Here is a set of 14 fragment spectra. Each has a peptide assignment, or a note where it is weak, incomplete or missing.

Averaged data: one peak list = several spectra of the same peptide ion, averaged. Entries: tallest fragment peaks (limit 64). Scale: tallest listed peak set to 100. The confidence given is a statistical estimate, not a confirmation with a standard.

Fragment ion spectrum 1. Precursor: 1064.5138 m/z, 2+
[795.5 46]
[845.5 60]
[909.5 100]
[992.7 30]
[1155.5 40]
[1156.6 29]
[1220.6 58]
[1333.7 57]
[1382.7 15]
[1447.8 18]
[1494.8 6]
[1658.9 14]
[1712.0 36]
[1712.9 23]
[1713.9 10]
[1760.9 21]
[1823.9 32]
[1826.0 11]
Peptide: [+304.2054]-TM[+15.9949]EINPENSIM[+15.9949]DELR
Reliability: 60%
Peak labels:
[795.5 46] "b4"
[845.5 60] "unassigned"
[909.5 100] "b5"
[992.7 30] "unassigned"
[1155.5 40] "unassigned"
[1156.6 29] "unassigned"
[1220.6 58] "unassigned"
[1333.7 57] "y11"
[1382.7 15] "unassigned"
[1447.8 18] "unassigned"
[1494.8 6] "unassigned"
[1658.9 14] "unassigned"
[1712.0 36] "b12"
[1712.9 23] "b12 iso1"
[1713.9 10] "unassigned"
[1760.9 21] "unassigned"
[1823.9 32] "b13-NH3"
[1826.0 11] "unassigned"

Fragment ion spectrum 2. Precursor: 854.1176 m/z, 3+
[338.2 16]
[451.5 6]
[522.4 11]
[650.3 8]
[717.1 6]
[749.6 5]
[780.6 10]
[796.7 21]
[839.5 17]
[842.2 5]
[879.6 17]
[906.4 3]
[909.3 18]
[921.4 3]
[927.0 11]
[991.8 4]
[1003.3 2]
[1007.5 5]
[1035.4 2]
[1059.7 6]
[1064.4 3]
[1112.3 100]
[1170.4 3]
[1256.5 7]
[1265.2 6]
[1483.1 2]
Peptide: [+304.2054]-SFSNMLSLANLAEEVQIAYR
Reliability: 90%
Mods: an iTRAQ 8-plex tag on the N-terminus
Share of listed intensity explained: 51%
From protein: Phosphoenolpyruvate carboxylase 2 (PPC2, Q5GM68)
Order not fixed by the main ion series: S1-A12, I17-A18, Y19-R20
Peak labels:
[338.2 16] "y2"
[451.5 6] "unassigned"
[522.4 11] "y4"
[650.3 8] "y5"
[717.1 6] "unassigned"
[749.6 5] "y6"
[780.6 10] "unassigned"
[796.7 21] "unassigned"
[839.5 17] "unassigned"
[842.2 5] "b13++"
[879.6 17] "unassigned"
[906.4 3] "b14++"
[909.3 18] "unassigned"
[921.4 3] "unassigned"
[927.0 11] "unassigned"
[991.8 4] "unassigned"
[1003.3 2] "unassigned"
[1007.5 5] "y8"
[1035.4 2] "unassigned"
[1059.7 6] "unassigned"
[1064.4 3] "unassigned"
[1112.3 100] "b18++"
[1170.4 3] "unassigned"
[1256.5 7] "unassigned"
[1265.2 6] "unassigned"
[1483.1 2] "unassigned"

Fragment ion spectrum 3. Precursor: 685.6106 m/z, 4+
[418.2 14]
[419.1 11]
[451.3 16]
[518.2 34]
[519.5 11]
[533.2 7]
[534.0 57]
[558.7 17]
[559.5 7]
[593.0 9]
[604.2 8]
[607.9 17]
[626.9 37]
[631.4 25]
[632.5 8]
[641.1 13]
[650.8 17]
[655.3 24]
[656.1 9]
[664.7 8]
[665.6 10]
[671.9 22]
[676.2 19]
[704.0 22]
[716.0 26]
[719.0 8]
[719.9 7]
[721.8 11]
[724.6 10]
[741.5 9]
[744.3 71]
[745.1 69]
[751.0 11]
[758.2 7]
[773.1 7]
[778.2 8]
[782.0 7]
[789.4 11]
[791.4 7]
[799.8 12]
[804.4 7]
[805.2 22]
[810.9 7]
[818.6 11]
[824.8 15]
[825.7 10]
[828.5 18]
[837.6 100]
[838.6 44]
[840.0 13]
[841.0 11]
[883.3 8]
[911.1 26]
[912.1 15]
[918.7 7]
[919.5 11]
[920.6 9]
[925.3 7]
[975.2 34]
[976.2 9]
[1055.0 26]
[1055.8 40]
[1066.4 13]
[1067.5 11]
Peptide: [+304.2054]-NVLC[+57.0215]QFWGMDFTTDK[+304.2054]LR
Reliability: 99%
Mods: an iTRAQ 8-plex tag on the N-terminus, carbamidomethylation on C4 and an iTRAQ 8-plex tag on K15
Share of listed intensity explained: 50%
From protein: Small ribosomal subunit protein eS1z (RPS3AA, Q9CAV0)
Order not fixed by the main ion series: N1-V2, M9-D10, T12-R17
Peak labels:
[418.2 14] "unassigned"
[419.1 11] "unassigned"
[451.3 16] "unassigned"
[518.2 34] "b2"
[519.5 11] "y6++"
[533.2 7] "unassigned"
[534.0 57] "b6++"
[558.7 17] "unassigned"
[559.5 7] "unassigned"
[593.0 9] "y7++"
[604.2 8] "unassigned"
[607.9 17] "y12+++"
[626.9 37] "b7++"
[631.4 25] "b3"
[632.5 8] "b3 iso1"
[641.1 13] "unassigned"
[650.8 17] "unassigned"
[655.3 24] "b8++"
[656.1 9] "unassigned"
[664.7 8] "unassigned"
[665.6 10] "unassigned"
[671.9 22] "unassigned"
[676.2 19] "unassigned"
[704.0 22] "y14+++"
[716.0 26] "y9++"
[719.0 8] "unassigned"
[719.9 7] "unassigned"
[721.8 11] "unassigned"
[724.6 10] "unassigned"
[741.5 9] "unassigned"
[744.3 71] "y10++"
[745.1 69] "unassigned"
[751.0 11] "unassigned"
[758.2 7] "unassigned"
[773.1 7] "unassigned"
[778.2 8] "b10++"
[782.0 7] "unassigned"
[789.4 11] "unassigned"
[791.4 7] "b4"
[799.8 12] "unassigned"
[804.4 7] "unassigned"
[805.2 22] "unassigned"
[810.9 7] "unassigned"
[818.6 11] "unassigned"
[824.8 15] "unassigned"
[825.7 10] "unassigned"
[828.5 18] "unassigned"
[837.6 100] "y11++"
[838.6 44] "unassigned"
[840.0 13] "unassigned"
[841.0 11] "unassigned"
[883.3 8] "unassigned"
[911.1 26] "y12++"
[912.1 15] "unassigned"
[918.7 7] "y5-H2O"
[919.5 11] "b5 or y5-NH3"
[920.6 9] "unassigned"
[925.3 7] "unassigned"
[975.2 34] "y13++"
[976.2 9] "unassigned"
[1055.0 26] "y14++"
[1055.8 40] "unassigned"
[1066.4 13] "b6"
[1067.5 11] "b6 iso1"

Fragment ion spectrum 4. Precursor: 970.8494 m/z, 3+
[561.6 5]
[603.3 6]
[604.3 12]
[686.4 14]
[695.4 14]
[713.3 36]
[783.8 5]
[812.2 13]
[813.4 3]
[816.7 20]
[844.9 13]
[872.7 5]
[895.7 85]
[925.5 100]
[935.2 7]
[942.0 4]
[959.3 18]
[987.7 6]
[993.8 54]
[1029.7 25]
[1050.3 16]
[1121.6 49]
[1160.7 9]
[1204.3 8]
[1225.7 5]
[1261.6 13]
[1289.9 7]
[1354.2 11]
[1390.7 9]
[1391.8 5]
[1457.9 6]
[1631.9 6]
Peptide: [+304.2054]-DAINPTLMQTLEGTPVLVHAGPFAN
Reliability: 90%
Mods: an iTRAQ 8-plex tag on the N-terminus
Share of listed intensity explained: 84%
From protein: Formate--tetrahydrofolate ligase (THFS, Q9SPK5)
Order not fixed by the main ion series: D1-I3, N4-L7, Q9-E12, P15-V16, H19-F23, A24-N25
Peak labels:
[561.6 5] "y11++"
[603.3 6] "unassigned"
[604.3 12] "b3"
[686.4 14] "unassigned"
[695.4 14] "b10++ or y7-H2O"
[713.3 36] "y7"
[783.8 5] "unassigned"
[812.2 13] "y16++ or y8"
[813.4 3] "unassigned"
[816.7 20] "b12++"
[844.9 13] "b13++"
[872.7 5] "unassigned"
[895.7 85] "b14++"
[925.5 100] "y9"
[935.2 7] "b15-H2O++"
[942.0 4] "y18++"
[959.3 18] "unassigned"
[987.7 6] "unassigned"
[993.8 54] "b16++"
[1029.7 25] "b7"
[1050.3 16] "b17++"
[1121.6 49] "y11"
[1160.7 9] "b8"
[1204.3 8] "unassigned"
[1225.7 5] "unassigned"
[1261.6 13] "unassigned"
[1289.9 7] "unassigned"
[1354.2 11] "b23++"
[1390.7 9] "y14-H2O"
[1391.8 5] "y14-H2O iso1"
[1457.9 6] "unassigned"
[1631.9 6] "b12"

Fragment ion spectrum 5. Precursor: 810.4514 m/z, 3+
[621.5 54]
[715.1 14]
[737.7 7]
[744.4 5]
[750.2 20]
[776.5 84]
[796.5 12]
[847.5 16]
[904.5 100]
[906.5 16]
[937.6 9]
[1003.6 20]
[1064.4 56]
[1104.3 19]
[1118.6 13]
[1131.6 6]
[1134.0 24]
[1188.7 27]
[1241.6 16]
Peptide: [+304.2054]-EFK[+304.2054]VEANVGAPQVNYR
Reliability: 90%
Mods: an iTRAQ 8-plex tag on the N-terminus and an iTRAQ 8-plex tag on K3
Share of listed intensity explained: 58%
From protein: Elongation factor G, chloroplastic (CPEFG, Q9SI75)
Order not fixed by the main ion series: E1-E5, A6-N7, P11-R16
Peak labels:
[621.5 54] "b5++"
[715.1 14] "unassigned"
[737.7 7] "unassigned"
[744.4 5] "unassigned"
[750.2 20] "unassigned"
[776.5 84] "y6"
[796.5 12] "unassigned"
[847.5 16] "y7"
[904.5 100] "y8"
[906.5 16] "unassigned"
[937.6 9] "unassigned"
[1003.6 20] "y9"
[1064.4 56] "unassigned"
[1104.3 19] "unassigned"
[1118.6 13] "unassigned"
[1131.6 6] "unassigned"
[1134.0 24] "unassigned"
[1188.7 27] "y11"
[1241.6 16] "unassigned"

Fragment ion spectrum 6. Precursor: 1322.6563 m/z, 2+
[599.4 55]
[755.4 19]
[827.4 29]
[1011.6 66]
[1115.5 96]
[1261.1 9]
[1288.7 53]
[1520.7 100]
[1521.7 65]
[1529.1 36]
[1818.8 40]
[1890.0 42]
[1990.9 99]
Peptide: [+304.2054]-YMVANQLYELC[+57.0215]EAVGPEPTR
Reliability: 90%
Mods: an iTRAQ 8-plex tag on the N-terminus and carbamidomethylation on C11
Share of listed intensity explained: 68%
Order not fixed by the main ion series: Y1-Q6, Y8-L10, C11-E12, V14-R20
Peak labels:
[599.4 55] "y5 or b2"
[755.4 19] "y7"
[827.4 29] "unassigned"
[1011.6 66] "b6"
[1115.5 96] "y10"
[1261.1 9] "unassigned"
[1288.7 53] "unassigned"
[1520.7 100] "y13"
[1521.7 65] "y13 iso1"
[1529.1 36] "unassigned"
[1818.8 40] "b12"
[1890.0 42] "b13"
[1990.9 99] "unassigned"

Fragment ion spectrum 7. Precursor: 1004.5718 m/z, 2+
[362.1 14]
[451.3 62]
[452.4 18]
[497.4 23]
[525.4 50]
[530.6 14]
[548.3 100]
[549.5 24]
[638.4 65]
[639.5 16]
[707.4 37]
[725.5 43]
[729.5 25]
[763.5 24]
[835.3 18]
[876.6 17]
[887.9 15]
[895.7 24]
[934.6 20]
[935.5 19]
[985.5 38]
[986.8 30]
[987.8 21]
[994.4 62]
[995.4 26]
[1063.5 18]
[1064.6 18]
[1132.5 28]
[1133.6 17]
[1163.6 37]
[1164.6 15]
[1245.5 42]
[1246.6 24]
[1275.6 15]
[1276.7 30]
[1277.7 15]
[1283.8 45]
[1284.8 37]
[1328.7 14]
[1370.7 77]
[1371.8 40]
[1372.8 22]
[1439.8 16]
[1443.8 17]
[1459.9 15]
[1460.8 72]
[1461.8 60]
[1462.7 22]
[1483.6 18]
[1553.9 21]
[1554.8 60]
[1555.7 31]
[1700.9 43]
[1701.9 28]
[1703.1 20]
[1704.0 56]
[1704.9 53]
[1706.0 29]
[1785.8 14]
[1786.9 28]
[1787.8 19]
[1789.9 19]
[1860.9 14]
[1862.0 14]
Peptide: [+304.2054]-GYISPYFITNPK[+304.2054]
Reliability: 99%
Mods: an iTRAQ 8-plex tag on the N-terminus and an iTRAQ 8-plex tag on K12
Share of listed intensity explained: 52%
From protein: Chaperonin CPN60-like 1, mitochondrial (At2g33210, Q8L7B5)
Order not fixed by the main ion series: P5-Y6, T9-N10
Peak labels:
[362.1 14] "b1"
[451.3 62] "y1"
[452.4 18] "y1 iso1"
[497.4 23] "a2"
[525.4 50] "b2"
[530.6 14] "unassigned"
[548.3 100] "y2"
[549.5 24] "y2 iso1"
[638.4 65] "b3"
[639.5 16] "b3 iso1"
[707.4 37] "b4-H2O"
[725.5 43] "b4"
[729.5 25] "unassigned"
[763.5 24] "y4"
[835.3 18] "unassigned"
[876.6 17] "y5"
[887.9 15] "unassigned"
[895.7 24] "unassigned"
[934.6 20] "unassigned"
[935.5 19] "unassigned"
[985.5 38] "b6"
[986.8 30] "unassigned"
[987.8 21] "unassigned"
[994.4 62] "unassigned"
[995.4 26] "unassigned"
[1063.5 18] "unassigned"
[1064.6 18] "unassigned"
[1132.5 28] "b7"
[1133.6 17] "b7 iso1"
[1163.6 37] "unassigned"
[1164.6 15] "unassigned"
[1245.5 42] "b8"
[1246.6 24] "b8 iso1"
[1275.6 15] "unassigned"
[1276.7 30] "unassigned"
[1277.7 15] "unassigned"
[1283.8 45] "y8"
[1284.8 37] "y8 iso1"
[1328.7 14] "b9-H2O"
[1370.7 77] "y9"
[1371.8 40] "y9 iso1"
[1372.8 22] "unassigned"
[1439.8 16] "unassigned"
[1443.8 17] "b10-NH3"
[1459.9 15] "unassigned"
[1460.8 72] "b10"
[1461.8 60] "b10 iso1"
[1462.7 22] "unassigned"
[1483.6 18] "y10"
[1553.9 21] "unassigned"
[1554.8 60] "unassigned"
[1555.7 31] "unassigned"
[1700.9 43] "unassigned"
[1701.9 28] "unassigned"
[1703.1 20] "unassigned"
[1704.0 56] "unassigned"
[1704.9 53] "unassigned"
[1706.0 29] "unassigned"
[1785.8 14] "unassigned"
[1786.9 28] "unassigned"
[1787.8 19] "unassigned"
[1789.9 19] "unassigned"
[1860.9 14] "unassigned"
[1862.0 14] "unassigned"

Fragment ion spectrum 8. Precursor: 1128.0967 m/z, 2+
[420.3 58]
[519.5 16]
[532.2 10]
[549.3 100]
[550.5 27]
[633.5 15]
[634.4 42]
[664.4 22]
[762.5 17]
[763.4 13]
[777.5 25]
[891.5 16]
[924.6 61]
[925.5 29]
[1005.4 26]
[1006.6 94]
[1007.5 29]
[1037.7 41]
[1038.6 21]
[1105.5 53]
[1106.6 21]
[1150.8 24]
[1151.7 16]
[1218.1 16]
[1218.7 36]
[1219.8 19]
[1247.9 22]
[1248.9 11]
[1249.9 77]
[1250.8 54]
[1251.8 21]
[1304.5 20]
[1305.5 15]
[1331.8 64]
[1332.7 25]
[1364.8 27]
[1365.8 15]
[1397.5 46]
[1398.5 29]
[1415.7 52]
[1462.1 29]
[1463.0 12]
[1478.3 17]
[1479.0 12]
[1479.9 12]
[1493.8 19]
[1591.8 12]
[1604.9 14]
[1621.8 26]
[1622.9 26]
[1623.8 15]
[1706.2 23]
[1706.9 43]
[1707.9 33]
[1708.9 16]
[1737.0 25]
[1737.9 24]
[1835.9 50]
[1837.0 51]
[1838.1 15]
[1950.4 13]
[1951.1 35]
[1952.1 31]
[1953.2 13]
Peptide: [+304.2054]-DVNEQ[+0.9840]DVLLFIDNIFR
Reliability: 60%
Other contenders: [+304.2054]-DVN[+0.9840]EQDVLLFIDNIFR, probability 40%
Same sequence; the site is what is uncertain.
From protein: ATP synthase subunit beta, chloroplastic (atpB, P19366)
Peak labels (first sequence):
[420.3 58] "b1"
[519.5 16] "b2"
[532.2 10] "unassigned"
[549.3 100] "y4"
[550.5 27] "unassigned"
[633.5 15] "b3"
[634.4 42] "unassigned"
[664.4 22] "y5"
[762.5 17] "b4"
[763.4 13] "unassigned"
[777.5 25] "y6"
[891.5 16] "b5"
[924.6 61] "y7"
[925.5 29] "y7 iso1"
[1005.4 26] "unassigned"
[1006.6 94] "b6"
[1007.5 29] "b6 iso1"
[1037.7 41] "y8"
[1038.6 21] "y8 iso1"
[1105.5 53] "b7"
[1106.6 21] "b7 iso1"
[1150.8 24] "y9"
[1151.7 16] "y9 iso1"
[1218.1 16] "unassigned"
[1218.7 36] "b8"
[1219.8 19] "b8 iso1"
[1247.9 22] "unassigned"
[1248.9 11] "unassigned"
[1249.9 77] "y10"
[1250.8 54] "y10 iso1"
[1251.8 21] "unassigned"
[1304.5 20] "unassigned"
[1305.5 15] "unassigned"
[1331.8 64] "b9"
[1332.7 25] "b9 iso1"
[1364.8 27] "y11"
[1365.8 15] "y11 iso1"
[1397.5 46] "unassigned"
[1398.5 29] "unassigned"
[1415.7 52] "unassigned"
[1462.1 29] "unassigned"
[1463.0 12] "unassigned"
[1478.3 17] "unassigned"
[1479.0 12] "b10"
[1479.9 12] "b10 iso1"
[1493.8 19] "y12"
[1591.8 12] "b11"
[1604.9 14] "y13-H2O"
[1621.8 26] "unassigned"
[1622.9 26] "unassigned"
[1623.8 15] "unassigned"
[1706.2 23] "unassigned"
[1706.9 43] "b12"
[1707.9 33] "b12 iso1"
[1708.9 16] "unassigned"
[1737.0 25] "y14"
[1737.9 24] "y14 iso1"
[1835.9 50] "y15"
[1837.0 51] "y15 iso1"
[1838.1 15] "unassigned"
[1950.4 13] "unassigned"
[1951.1 35] "unassigned"
[1952.1 31] "unassigned"
[1953.2 13] "unassigned"

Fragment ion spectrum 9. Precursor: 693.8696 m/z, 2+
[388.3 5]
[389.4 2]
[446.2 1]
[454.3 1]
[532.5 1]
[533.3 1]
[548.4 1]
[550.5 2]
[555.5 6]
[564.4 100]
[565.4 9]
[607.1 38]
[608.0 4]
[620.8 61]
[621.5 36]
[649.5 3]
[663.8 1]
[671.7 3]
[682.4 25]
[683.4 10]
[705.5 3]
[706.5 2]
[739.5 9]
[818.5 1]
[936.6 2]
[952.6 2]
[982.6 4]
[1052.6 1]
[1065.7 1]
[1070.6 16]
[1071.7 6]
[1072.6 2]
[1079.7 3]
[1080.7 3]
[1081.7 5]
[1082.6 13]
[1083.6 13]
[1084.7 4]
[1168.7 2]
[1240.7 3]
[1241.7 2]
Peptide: [+304.2054]-TFQ[+0.9840]GPPHGIQ
Reliability: 98%
Mods: an iTRAQ 8-plex tag on the N-terminus and deamidation on Q3
Share of listed intensity explained: 58%
From protein: Ribulose bisphosphate carboxylase large chain (rbcL, O03042)
Order not fixed by the main ion series: T1-Q3
Peak labels:
[388.3 5] "unassigned"
[389.4 2] "unassigned"
[446.2 1] "unassigned"
[454.3 1] "y4"
[532.5 1] "unassigned"
[533.3 1] "unassigned"
[548.4 1] "unassigned"
[550.5 2] "unassigned"
[555.5 6] "unassigned"
[564.4 100] "b8++"
[565.4 9] "unassigned"
[607.1 38] "unassigned"
[608.0 4] "unassigned"
[620.8 61] "b9++"
[621.5 36] "unassigned"
[649.5 3] "unassigned"
[663.8 1] "unassigned"
[671.7 3] "unassigned"
[682.4 25] "b3"
[683.4 10] "b3 iso1"
[705.5 3] "y7"
[706.5 2] "unassigned"
[739.5 9] "b4"
[818.5 1] "unassigned"
[936.6 2] "unassigned"
[952.6 2] "unassigned"
[982.6 4] "unassigned"
[1052.6 1] "b7-H2O"
[1065.7 1] "unassigned"
[1070.6 16] "b7"
[1071.7 6] "b7 iso1"
[1072.6 2] "unassigned"
[1079.7 3] "unassigned"
[1080.7 3] "unassigned"
[1081.7 5] "unassigned"
[1082.6 13] "unassigned"
[1083.6 13] "unassigned"
[1084.7 4] "unassigned"
[1168.7 2] "unassigned"
[1240.7 3] "b9"
[1241.7 2] "b9 iso1"

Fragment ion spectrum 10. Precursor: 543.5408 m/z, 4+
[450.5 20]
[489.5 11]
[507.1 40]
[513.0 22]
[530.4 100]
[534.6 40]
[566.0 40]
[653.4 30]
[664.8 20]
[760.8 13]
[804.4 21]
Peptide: [+304.2054]-WSPELAAAC[+57.0215]EVW[+15.9949]K[+304.2054]
Reliability: 60%
Peak labels:
[450.5 20] "unassigned"
[489.5 11] "unassigned"
[507.1 40] "unassigned"
[513.0 22] "unassigned"
[530.4 100] "b7++"
[534.6 40] "unassigned"
[566.0 40] "b8++"
[653.4 30] "y2"
[664.8 20] "unassigned"
[760.8 13] "unassigned"
[804.4 21] "b4"

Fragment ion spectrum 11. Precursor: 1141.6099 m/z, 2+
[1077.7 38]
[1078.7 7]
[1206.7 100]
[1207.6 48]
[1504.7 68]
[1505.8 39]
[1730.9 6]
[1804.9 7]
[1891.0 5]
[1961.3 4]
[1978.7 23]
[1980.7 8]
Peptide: [+304.2054]-SSPWSELDGLQPETK[+304.2054]
Reliability: 90%
Mods: an iTRAQ 8-plex tag on the N-terminus and an iTRAQ 8-plex tag on K15
Share of listed intensity explained: 76%
From protein: Methylenetetrahydrofolate reductase (NADH) 1 (MTHFR1, Q9SE60)
Order not fixed by the main ion series: S2-D8, G9-Q11, P12-E13, T14-K15
Peak labels:
[1077.7 38] "unassigned"
[1078.7 7] "unassigned"
[1206.7 100] "b8"
[1207.6 48] "b8 iso1"
[1504.7 68] "b11"
[1505.8 39] "b11 iso1"
[1730.9 6] "b13"
[1804.9 7] "unassigned"
[1891.0 5] "y14"
[1961.3 4] "unassigned"
[1978.7 23] "unassigned"
[1980.7 8] "unassigned"

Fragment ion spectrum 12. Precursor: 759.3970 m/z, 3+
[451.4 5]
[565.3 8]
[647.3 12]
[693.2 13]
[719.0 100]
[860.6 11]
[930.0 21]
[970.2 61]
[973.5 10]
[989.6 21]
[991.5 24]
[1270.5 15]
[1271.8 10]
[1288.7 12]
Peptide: [+304.2054]-WGVNVQPLSGSPANFHVY
Reliability: 90%
Mods: an iTRAQ 8-plex tag on the N-terminus
Share of listed intensity explained: 42%
From protein: Serine hydroxymethyltransferase 1, mitochondrial (SHM1, Q9SZJ5)
Order not fixed by the main ion series: W1-V3, N4-V5, P7-S9, G10-N14, H16-Y18
Peak labels:
[451.4 5] "unassigned"
[565.3 8] "y4"
[647.3 12] "b3"
[693.2 13] "unassigned"
[719.0 100] "unassigned"
[860.6 11] "b5"
[930.0 21] "b15++"
[970.2 61] "unassigned"
[973.5 10] "y9-H2O"
[989.6 21] "b16-H2O++"
[991.5 24] "y9"
[1270.5 15] "y12-H2O"
[1271.8 10] "unassigned"
[1288.7 12] "y12"

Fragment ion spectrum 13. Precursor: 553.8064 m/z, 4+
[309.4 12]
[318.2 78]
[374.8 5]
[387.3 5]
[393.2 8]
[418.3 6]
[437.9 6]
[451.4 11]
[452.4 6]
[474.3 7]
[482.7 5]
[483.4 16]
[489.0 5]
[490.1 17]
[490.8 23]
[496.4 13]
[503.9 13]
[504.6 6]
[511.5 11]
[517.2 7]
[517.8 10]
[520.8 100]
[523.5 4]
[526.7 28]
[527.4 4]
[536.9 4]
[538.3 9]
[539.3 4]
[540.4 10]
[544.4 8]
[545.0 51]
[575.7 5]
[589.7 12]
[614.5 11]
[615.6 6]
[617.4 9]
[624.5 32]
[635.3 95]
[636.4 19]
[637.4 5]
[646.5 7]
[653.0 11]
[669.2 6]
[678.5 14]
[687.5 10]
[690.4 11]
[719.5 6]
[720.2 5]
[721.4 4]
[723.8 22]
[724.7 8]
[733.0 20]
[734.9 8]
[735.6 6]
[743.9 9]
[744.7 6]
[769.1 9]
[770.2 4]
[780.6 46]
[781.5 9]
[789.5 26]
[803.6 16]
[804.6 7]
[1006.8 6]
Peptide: [+304.2054]-GALGGTC[+57.0215]LNVGC[+57.0215]IPSK[+304.2054]
Reliability: 90%
Mods: an iTRAQ 8-plex tag on the N-terminus, carbamidomethylation on C7, carbamidomethylation on C12 and an iTRAQ 8-plex tag on K16
Share of listed intensity explained: 43%
Order not fixed by the main ion series: G1-C7, N9-V10
Peak labels:
[309.4 12] "unassigned"
[318.2 78] "y3++"
[374.8 5] "y4++"
[387.3 5] "unassigned"
[393.2 8] "unassigned"
[418.3 6] "unassigned"
[437.9 6] "unassigned"
[451.4 11] "y1"
[452.4 6] "unassigned"
[474.3 7] "unassigned"
[482.7 5] "unassigned"
[483.4 16] "y6++"
[489.0 5] "unassigned"
[490.1 17] "unassigned"
[490.8 23] "unassigned"
[496.4 13] "unassigned"
[503.9 13] "unassigned"
[504.6 6] "unassigned"
[511.5 11] "unassigned"
[517.2 7] "unassigned"
[517.8 10] "b8++"
[520.8 100] "unassigned"
[523.5 4] "unassigned"
[526.7 28] "unassigned"
[527.4 4] "unassigned"
[536.9 4] "unassigned"
[538.3 9] "y2"
[539.3 4] "y2 iso1"
[540.4 10] "unassigned"
[544.4 8] "unassigned"
[545.0 51] "unassigned"
[575.7 5] "unassigned"
[589.7 12] "y8++"
[614.5 11] "unassigned"
[615.6 6] "unassigned"
[617.4 9] "y3-H2O"
[624.5 32] "b10++"
[635.3 95] "y3"
[636.4 19] "y3 iso1"
[637.4 5] "unassigned"
[646.5 7] "y9++"
[653.0 11] "b11++"
[669.2 6] "unassigned"
[678.5 14] "unassigned"
[687.5 10] "unassigned"
[690.4 11] "unassigned"
[719.5 6] "unassigned"
[720.2 5] "unassigned"
[721.4 4] "unassigned"
[723.8 22] "unassigned"
[724.7 8] "unassigned"
[733.0 20] "b12++"
[734.9 8] "unassigned"
[735.6 6] "unassigned"
[743.9 9] "unassigned"
[744.7 6] "unassigned"
[769.1 9] "unassigned"
[770.2 4] "unassigned"
[780.6 46] "b13-H2O++"
[781.5 9] "unassigned"
[789.5 26] "b13++"
[803.6 16] "unassigned"
[804.6 7] "unassigned"
[1006.8 6] "unassigned"

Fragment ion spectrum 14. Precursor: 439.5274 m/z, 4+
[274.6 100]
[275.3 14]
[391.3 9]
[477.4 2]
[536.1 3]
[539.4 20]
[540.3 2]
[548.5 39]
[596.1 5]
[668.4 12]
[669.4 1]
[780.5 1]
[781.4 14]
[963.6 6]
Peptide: [+304.2054]-SFELLSLLPK[+304.2054]
Reliability: 90%
Mods: an iTRAQ 8-plex tag on the N-terminus and an iTRAQ 8-plex tag on K10
Share of listed intensity explained: 89%
From protein: 5-methyltetrahydropteroyltriglutamate--homocysteine methyltransferase 1 (MS1, O50008)
Order not fixed by the main ion series: S1-F2, L5-L8, P9-K10
Peak labels:
[274.6 100] "y2++"
[275.3 14] "unassigned"
[391.3 9] "b4++"
[477.4 2] "unassigned"
[536.1 3] "unassigned"
[539.4 20] "b2"
[540.3 2] "b2 iso1"
[548.5 39] "y2"
[596.1 5] "unassigned"
[668.4 12] "b3"
[669.4 1] "b3 iso1"
[780.5 1] "unassigned"
[781.4 14] "b4"
[963.6 6] "b6-H2O"

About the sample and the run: The sample comes from Arabidopsis thaliana. Peptide fragmentation: CID. Fragment tolerance: 0.5 m/z.